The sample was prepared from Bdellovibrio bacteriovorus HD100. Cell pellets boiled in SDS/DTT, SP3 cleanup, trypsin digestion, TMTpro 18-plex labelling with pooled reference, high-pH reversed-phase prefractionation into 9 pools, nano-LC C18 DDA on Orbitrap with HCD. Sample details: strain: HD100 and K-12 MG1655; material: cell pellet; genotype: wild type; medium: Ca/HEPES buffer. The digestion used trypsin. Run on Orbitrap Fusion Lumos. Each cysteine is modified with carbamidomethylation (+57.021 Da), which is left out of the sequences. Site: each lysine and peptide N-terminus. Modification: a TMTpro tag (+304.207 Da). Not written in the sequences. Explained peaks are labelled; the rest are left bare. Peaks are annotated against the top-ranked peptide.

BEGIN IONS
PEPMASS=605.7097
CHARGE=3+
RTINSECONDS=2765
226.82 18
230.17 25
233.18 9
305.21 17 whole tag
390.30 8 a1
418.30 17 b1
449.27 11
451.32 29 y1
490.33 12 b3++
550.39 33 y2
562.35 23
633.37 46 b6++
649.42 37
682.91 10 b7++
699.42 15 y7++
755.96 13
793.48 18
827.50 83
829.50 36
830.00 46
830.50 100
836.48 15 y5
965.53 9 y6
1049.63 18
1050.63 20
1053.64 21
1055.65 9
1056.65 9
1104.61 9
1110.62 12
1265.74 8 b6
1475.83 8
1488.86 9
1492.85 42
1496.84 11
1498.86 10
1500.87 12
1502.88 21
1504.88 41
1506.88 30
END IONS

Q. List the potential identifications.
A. IKEGNDVK
Assignment confidence: very high, 99%